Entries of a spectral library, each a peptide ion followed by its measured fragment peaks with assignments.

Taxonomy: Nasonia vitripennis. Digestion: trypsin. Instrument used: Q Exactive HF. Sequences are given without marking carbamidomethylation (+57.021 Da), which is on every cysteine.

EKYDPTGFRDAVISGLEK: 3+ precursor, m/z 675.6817
147.112 9 y1
157.134 10
169.133 2
171.113 2 int(AV)
175.118 4
185.128 8
199.107 2 int(PT)
199.180 2
201.123 10 int(IS)
215.138 3 int(LE-CO)
222.124 9
229.118 2
240.134 38 b2-H2O
243.134 3 int(LE)
258.111 2
258.144 14 b2
276.155 5 y2
285.133 2
327.165 3
355.161 3
375.201 1
385.185 6
403.197 7 b3-H2O
421.207 8 b3
446.258 3 y4
518.224 19 b4-H2O
533.290 7 y5
536.234 5 b4
573.334 3
632.664 3 y17(3+)
633.000 5 y17(3+)+i
644.373 8
646.363 10
646.853 3
667.322 1
668.851 9
669.675 22 prec-H2O(3+)
681.332 3 b12-H2O(2+)
696.874 5 y13(2+)
736.394 5 y14-H2O(2+)
745.402 100 y14(2+)
757.449 5
802.915 23 y15(2+)
831.406 1
833.451 3
844.427 3
864.460 2
875.438 4 b16(2+)
884.447 39 y16(2+)
897.463 10
920.497 4
957.506 5
987.490 2
993.524 3
1010.537 3
1064.524 3
1121.586 2
1122.557 2
1214.649 5
1235.596 2
1336.693 1
1343.687 4
1379.652 2 b12
1492.712 2
Assignment confidence: 99%

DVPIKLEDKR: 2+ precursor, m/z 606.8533
84.045 14 imm E-H2O
84.081 38 imm K-NH3
86.097 46 imm L/I
101.071 13
102.055 12 imm E
110.071 38
112.087 5 imm R-NH3
113.071 4
116.070 5
120.081 24
129.102 99
130.086 11
136.076 92
143.117 44
147.112 32
171.112 37
175.119 44 y1
181.097 4
183.149 18
187.107 34 a2
189.087 5
199.070 5
201.122 6
207.113 6
211.143 15
215.102 6 b2
215.139 10
218.149 13
235.106 4
243.132 6
251.102 6
260.196 4
266.159 5
279.096 5
289.187 4
302.507 6
303.213 83 y2
339.240 9 int(PIK)
394.732 12 y6(2+)
403.230 6
499.802 100 y8(2+)
506.231 4
518.255 5
540.311 11
549.333 11 y9(2+)
590.253 4
647.302 5
648.304 5
660.367 18 y5
696.393 21 int(PIKLED)
762.330 18
788.466 23 y6
817.456 5
877.352 29
878.354 34
901.542 5 y7
910.478 10 b8
945.534 11
946.524 12
998.597 23 y8
1040.422 18
1041.418 44
1111.466 4
1112.450 16
Assignment confidence: 99%

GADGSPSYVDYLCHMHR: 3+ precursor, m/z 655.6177
136.076 69 imm Y
147.112 33
157.097 15
169.133 21
171.112 18
173.128 20
175.119 62 y1
185.091 26
185.165 37
199.180 17
201.123 21
202.082 23
213.160 18
218.149 16
228.134 20
244.092 31 b3
267.148 58
273.120 30
312.180 24 y2
348.154 20 int(PSY)
359.239 18
370.134 18 b5-H2O
388.145 16 b5
443.218 24 y3
455.259 15
526.569 15
559.357 44
562.247 20 int(PSYVD)
580.275 18 y4
599.272 24
627.351 19
630.394 25
646.328 15
650.331 28
697.314 34 y10(2+)
731.428 18
733.397 15
736.411 23
740.305 48 y5
740.829 24 y11(2+)
776.408 23
780.352 16 y12-H2O(2+)
789.351 100 y12(2+)
797.393 34
837.449 38
838.441 19
853.393 33 y6
861.377 17 y14(2+)
862.429 20
899.394 19
900.396 20
909.515 23
919.385 16
926.443 46
928.504 17
1014.418 43
1016.449 46 y7
1039.511 17
1048.540 16
1083.571 21
1100.480 16
1131.484 58 y8
1197.566 18
1230.541 25 y9
Assignment confidence: 99%